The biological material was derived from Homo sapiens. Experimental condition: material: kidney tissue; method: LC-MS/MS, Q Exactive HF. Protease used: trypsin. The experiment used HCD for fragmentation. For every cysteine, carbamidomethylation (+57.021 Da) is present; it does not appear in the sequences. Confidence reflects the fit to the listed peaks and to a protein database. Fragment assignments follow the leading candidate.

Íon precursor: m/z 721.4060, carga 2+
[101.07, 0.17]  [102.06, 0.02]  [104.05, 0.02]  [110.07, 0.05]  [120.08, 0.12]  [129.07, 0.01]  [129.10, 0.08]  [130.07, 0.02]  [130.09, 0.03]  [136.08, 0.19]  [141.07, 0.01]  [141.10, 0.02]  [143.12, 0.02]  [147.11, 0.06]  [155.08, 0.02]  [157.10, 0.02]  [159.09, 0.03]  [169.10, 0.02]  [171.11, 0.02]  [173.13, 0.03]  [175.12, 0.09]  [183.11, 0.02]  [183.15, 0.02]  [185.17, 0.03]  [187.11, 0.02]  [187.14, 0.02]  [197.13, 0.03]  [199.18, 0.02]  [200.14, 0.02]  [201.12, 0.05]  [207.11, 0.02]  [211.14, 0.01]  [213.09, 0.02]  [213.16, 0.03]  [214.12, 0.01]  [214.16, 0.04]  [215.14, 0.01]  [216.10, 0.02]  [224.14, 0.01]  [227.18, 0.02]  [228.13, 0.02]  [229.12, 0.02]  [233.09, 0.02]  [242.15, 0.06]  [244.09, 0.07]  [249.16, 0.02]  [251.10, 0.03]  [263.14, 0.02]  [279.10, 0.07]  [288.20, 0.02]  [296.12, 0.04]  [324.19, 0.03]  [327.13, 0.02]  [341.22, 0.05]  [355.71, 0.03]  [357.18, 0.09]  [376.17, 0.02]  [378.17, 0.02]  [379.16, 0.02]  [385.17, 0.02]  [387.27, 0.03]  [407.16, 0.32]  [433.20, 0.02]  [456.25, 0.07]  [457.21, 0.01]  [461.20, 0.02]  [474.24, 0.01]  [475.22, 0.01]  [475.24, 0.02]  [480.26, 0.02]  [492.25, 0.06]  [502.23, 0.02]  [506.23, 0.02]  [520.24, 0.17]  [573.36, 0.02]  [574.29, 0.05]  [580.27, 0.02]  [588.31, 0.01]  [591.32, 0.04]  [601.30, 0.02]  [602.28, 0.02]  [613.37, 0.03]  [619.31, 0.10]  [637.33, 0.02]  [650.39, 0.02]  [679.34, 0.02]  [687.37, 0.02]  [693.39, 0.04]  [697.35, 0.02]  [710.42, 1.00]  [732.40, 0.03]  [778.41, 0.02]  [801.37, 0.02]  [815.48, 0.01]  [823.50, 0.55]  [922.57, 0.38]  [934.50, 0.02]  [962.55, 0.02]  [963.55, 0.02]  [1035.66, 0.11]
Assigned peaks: 175.12 is y1 +R | 288.20 is y2 +L | 387.27 is y3 +V | 613.37 is y5 +PE | 710.42 is y6 +P | 355.71 is y6²⁺ | 823.50 is y7 +I | 922.57 is y8 +V | 1035.66 is y9 +L | 279.10 is b2 +YD | 407.16 is b3 +Q | 520.24 is b4 +L | 619.31 is b5 +V | 732.40 is b6 +I | 693.39 is y6-NH3 | 573.36 is y10-H2O²⁺ | 502.23 is b4-H2O | 601.30 is b5-H2O | 602.28 is b5-NH3 | 251.10 is a2 | 379.16 is a3 | 492.25 is a4 | 591.32 is a5 | 183.15 is int(IP-CO) | 185.17 is int(LV-CO) | 201.12 is int(EV-CO) | 211.14 is int(IP) | 213.16 is int(LV) | 214.16 is int(QL-CO) | 216.10 is int(DQ-CO) | 229.12 is int(EV) | 242.15 is int(QL) | 244.09 is int(DQ) | 341.22 is int(QLV) | 357.18 is int(DQL) | 456.25 is int(DQLV) | 101.07 is imm Q | 102.06 is imm E | 136.08 is imm Y
Assignment: YDQLVIPPEVLR
Posterior probability: 99%
Modified residues: none
Formula: C67H108N16O19
Mass error: -0.2 ppm
Explained intensity: 74%
Taxon: Homo sapiens
Precursor neutral mass: 1440.797 Da
Order taken from the database: Y1-D2, P8-E9